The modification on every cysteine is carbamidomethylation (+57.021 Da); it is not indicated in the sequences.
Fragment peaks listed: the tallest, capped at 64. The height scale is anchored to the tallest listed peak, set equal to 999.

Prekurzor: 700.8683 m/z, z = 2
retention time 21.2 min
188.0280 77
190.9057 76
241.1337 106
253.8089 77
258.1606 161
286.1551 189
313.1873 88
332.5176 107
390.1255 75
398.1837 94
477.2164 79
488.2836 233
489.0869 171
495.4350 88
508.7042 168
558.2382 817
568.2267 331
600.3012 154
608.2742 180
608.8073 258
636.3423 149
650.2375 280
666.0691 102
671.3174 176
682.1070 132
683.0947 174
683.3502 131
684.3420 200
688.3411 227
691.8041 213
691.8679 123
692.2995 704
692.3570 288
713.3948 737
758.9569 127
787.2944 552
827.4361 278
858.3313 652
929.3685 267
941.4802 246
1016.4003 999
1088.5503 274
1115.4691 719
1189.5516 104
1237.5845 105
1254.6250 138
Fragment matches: 488.2836 -> y4 | 713.3948 -> y6 +PQ | 827.4361 -> y7 +N | 941.4802 -> y8 +N | 1088.5503 -> y9 +F | 608.8073 -> y10++ +Q | 313.1873 -> b3 +LAQ | 688.3411 -> b6 +FNN | 1254.6250 -> b11 | 671.3174 -> b6-NH3 | 691.8679 -> parent-H2O++ | 692.3570 -> parent-NH3++
Peptide: LAQFNNPQNNIK
Probability correct: 99%
Other candidates: none in contention
Mods: none; Error: +0.9 ppm; Bond coverage: 7 of 11; Specificity: one end was not made by the enzyme; Order not fixed by the main ion series: L1-A2, P7-Q8, N9-I11

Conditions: Organism(s): Staphylococcus aureus. Recorded for this sample: strain: USA300 JE2; material: cells; medium: tryptic soy agar with 100 mM MgCl2; time: 24 h growth; extract: streptavidin enrichment of probe-labelled proteins. The proteins were cleaved with trypsin. Mass spectrometer LTQ Orbitrap, fragmentation CID.